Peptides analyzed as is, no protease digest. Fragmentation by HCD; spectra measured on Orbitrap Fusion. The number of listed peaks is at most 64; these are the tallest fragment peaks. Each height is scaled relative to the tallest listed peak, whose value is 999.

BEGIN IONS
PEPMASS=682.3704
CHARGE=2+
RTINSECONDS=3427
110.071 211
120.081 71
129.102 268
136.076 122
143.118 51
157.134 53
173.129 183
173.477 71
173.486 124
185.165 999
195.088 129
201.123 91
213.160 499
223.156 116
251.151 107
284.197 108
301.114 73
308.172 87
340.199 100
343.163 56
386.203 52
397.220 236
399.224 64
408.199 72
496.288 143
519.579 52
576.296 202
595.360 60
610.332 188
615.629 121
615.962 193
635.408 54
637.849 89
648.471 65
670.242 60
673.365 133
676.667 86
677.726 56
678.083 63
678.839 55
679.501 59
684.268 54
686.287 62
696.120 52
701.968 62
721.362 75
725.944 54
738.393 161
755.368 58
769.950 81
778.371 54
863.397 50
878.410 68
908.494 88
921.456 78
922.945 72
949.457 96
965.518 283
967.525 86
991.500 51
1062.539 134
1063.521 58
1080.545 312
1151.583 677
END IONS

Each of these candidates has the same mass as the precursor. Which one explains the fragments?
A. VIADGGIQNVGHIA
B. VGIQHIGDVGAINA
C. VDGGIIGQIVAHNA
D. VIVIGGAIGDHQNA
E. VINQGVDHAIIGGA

Answer: A, VIADGGIQNVGHIA.

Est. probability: 99%
Annotated peaks:
340.20  y3
397.22  y4
496.29  y5
610.33  y6
738.39  y7
908.49  y9
965.52  y10
1080.55  y11
1151.58  y12
576.30  y12^2
213.16  b2
284.20  b3
399.22  b4
967.53  b10
637.85  b13^2
721.36  y7-17
1062.54  y11-18
1063.52  y11-17
185.17  a2
673.37  precursor-18^2
195.09  int(GH)
223.16  int(HI-28)
251.15  int(HI)
301.11  int(ADGG)
308.17  int(GHI)
343.16  int(DGGI)
408.20  int(NVGH)
110.07  imm. H